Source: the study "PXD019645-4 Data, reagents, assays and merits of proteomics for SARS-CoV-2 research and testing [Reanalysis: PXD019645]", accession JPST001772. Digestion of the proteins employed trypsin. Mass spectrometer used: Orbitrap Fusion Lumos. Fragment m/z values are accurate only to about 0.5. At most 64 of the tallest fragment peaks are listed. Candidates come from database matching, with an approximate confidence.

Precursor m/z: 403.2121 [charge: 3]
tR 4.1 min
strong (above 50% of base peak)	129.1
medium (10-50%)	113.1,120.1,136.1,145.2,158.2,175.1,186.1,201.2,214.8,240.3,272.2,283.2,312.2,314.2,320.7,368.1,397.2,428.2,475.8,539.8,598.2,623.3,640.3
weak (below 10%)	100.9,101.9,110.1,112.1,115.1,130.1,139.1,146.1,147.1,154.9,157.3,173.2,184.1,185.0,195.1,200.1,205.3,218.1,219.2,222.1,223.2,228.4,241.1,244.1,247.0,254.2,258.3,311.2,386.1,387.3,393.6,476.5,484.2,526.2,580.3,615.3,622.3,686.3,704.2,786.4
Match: EKFYPDRPR
Estimated confidence: 99%
PTMs: none
Elemental formula: C55H82N16O15
Precursor mass error: -0.1 ppm
Intensity explained: 36%
Backbone bonds with an ion: 5 of 8
Observed mass: 1206.614 Da
Interpreted peaks: 320.7 (y5 2+); 475.8 (y7 2+); 175.1 (y1); 136.1 (imm(Y)); 120.1 (imm(F)); 640.3 (y5); 272.2 (y2 or y4 2+); 158.2 (y1-NH3); 428.2 (y3); 539.8 (y8 2+); 254.2 (y2-H2O); 258.3 (b2)